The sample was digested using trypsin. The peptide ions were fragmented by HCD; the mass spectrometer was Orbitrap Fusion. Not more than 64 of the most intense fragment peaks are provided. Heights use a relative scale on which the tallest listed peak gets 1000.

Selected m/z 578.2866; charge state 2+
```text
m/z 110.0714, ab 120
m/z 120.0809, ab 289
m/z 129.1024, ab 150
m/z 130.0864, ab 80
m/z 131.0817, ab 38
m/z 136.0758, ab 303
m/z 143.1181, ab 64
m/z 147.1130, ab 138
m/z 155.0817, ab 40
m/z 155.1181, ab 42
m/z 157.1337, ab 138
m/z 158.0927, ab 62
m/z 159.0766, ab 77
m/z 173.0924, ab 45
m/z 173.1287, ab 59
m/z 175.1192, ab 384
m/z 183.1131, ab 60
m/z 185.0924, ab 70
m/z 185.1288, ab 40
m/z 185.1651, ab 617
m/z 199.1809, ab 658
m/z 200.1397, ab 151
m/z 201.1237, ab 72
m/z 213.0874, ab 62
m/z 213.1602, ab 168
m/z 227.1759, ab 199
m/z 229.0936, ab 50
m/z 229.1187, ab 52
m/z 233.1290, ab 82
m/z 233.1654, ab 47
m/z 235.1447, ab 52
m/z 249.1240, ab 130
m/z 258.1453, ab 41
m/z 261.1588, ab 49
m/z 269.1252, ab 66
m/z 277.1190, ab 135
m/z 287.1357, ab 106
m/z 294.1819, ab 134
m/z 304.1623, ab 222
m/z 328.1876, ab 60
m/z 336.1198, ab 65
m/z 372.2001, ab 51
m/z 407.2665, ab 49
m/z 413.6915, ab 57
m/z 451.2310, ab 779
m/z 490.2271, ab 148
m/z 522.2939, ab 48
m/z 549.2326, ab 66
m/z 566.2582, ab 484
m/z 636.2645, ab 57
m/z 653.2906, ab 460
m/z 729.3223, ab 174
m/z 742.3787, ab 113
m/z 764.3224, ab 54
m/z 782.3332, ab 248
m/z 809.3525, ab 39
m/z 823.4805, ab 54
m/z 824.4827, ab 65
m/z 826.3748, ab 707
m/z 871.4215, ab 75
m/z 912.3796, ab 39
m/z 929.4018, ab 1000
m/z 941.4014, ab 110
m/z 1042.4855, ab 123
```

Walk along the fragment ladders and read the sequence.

The neutral mass of the precursor (m/z 578.2866, 2+) is 1154.559 Da.

Stepping through the y ions from the C-terminus, beginning from water plus a proton (19.018):
y1 175.1192: +156.1014 = R
y2 304.1623: +129.0431 = E
y 490.2271: +186.0648 = a gap (could be W, or A + D, or E + G, in either order)
y 653.2906: +163.0635 = Y
y 782.3332: +129.0426 = E
y 929.4018: +147.0686 = F
y 1042.4855: +113.0837 = L/I
From the end of the y ladder to the whole peptide (MH+): 113.08 = L/I

These steps get as far as LLFEY[186.0648 Da]ER, leaving the gaps open. L = Leu or Ile.

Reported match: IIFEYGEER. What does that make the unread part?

The gap of 186.0648 is GE, calculated 186.064.
Calculated mass 1154.561 Da; observed 1154.559 Da.

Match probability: 0.99
Ion assignments:
120.0809,Imm-F
136.0758,Imm-Y
158.0927,y1-NH3
175.1192,y1
199.1809,a2
227.1759,b2
233.1654,int(IF-CO)
249.1240,int(FE-CO)
261.1588,int(IF)
277.1190,int(FE)
287.1357,y2-NH3
304.1623,y2
490.2271,y4
636.2645,y5-NH3
653.2906,y5
764.3224,y6-H2O
782.3332,y6
912.3796,y7-NH3
929.4018,y7
1042.4855,y8